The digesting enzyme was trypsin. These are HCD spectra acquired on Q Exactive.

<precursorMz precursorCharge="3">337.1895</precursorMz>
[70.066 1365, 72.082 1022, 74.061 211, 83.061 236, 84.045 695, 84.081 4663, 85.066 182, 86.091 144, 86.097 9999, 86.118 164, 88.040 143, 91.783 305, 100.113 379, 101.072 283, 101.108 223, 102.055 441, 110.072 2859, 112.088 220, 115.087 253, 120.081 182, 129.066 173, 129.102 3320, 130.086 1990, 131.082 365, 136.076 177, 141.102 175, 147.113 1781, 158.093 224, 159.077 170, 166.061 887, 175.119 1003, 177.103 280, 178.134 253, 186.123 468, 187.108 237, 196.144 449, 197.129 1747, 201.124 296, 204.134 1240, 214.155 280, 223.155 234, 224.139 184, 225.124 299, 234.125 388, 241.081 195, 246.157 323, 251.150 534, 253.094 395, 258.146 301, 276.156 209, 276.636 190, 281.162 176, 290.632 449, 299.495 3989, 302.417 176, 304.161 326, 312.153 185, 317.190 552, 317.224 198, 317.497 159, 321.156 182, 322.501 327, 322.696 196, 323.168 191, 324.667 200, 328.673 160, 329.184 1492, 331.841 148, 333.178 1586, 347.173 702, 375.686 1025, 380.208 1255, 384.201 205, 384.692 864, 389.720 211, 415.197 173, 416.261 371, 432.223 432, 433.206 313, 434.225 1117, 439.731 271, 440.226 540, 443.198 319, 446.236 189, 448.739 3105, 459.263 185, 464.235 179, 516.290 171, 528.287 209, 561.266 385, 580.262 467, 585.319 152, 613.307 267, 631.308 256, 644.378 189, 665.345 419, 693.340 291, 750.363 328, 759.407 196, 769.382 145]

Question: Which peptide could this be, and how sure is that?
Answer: IHDRGNIGK
Certainty: 0.99

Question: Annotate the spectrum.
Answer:
y1++: 74.061
immonium K-NH3: 84.081
immonium L/I: 86.097
immonium D: 88.040
immonium K: 101.108
immonium H: 110.072
immonium R-NH3: 112.088
y1-H2O: 129.102
y1-NH3: 130.086
y1: 147.113
y2-H2O: 186.123
y2-NH3: 187.108
y2: 204.134
a2: 223.155
b2: 251.150
y8+++: 299.495
y3: 317.224
y6++: 322.696
b6++: 347.173
y7++: 380.208
b8++: 432.223
y8-H2O++: 439.731
y8-NH3++: 440.226
internal DRGN: 443.198
y8++: 448.739
y6: 644.378
a6: 665.345
b6: 693.340
y7: 759.407